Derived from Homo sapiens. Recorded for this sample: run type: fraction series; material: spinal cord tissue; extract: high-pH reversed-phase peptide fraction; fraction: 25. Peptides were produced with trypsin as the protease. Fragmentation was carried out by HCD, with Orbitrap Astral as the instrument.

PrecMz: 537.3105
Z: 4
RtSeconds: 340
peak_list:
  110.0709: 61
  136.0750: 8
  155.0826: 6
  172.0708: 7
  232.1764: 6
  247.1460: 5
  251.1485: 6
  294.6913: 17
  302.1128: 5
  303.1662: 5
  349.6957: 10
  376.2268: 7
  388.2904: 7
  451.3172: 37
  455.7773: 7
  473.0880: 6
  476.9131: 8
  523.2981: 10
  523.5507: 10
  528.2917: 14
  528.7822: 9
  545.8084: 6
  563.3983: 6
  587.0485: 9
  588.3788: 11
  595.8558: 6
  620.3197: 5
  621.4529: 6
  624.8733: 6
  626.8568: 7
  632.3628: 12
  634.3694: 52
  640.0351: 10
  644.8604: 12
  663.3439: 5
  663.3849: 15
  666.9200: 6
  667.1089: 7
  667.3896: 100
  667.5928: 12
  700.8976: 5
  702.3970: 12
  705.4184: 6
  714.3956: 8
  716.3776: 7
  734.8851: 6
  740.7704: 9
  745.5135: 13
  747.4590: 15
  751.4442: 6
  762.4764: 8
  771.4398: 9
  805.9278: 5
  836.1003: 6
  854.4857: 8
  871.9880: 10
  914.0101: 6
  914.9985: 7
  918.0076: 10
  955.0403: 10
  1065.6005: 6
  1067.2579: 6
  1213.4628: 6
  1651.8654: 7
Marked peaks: 451.3172 -> y1; 588.3788 -> y2; 294.6913 -> y2²⁺; 751.4442 -> y3; 376.2268 -> y3²⁺; 251.1485 -> y3³⁺; 634.3694 -> b3; 747.4590 -> b4; 528.2917 -> b7²⁺; 805.9278 -> y11-NH3²⁺; 110.0709 -> imm H; 136.0750 -> imm Y
Assignment: (+304.21)-LTDIHGNVLQYHK(+304.21), probability 0.99
Mods: a TMTpro tag on the N-terminus and a TMTpro tag on K13
Backbone bonds with an ion: 6 of 12
Protein: 3'(2'),5'-bisphosphate nucleotidase 1 (BPNT1, O95861)
Residues: 262-274
Precursor neutral mass: 2145.213 Da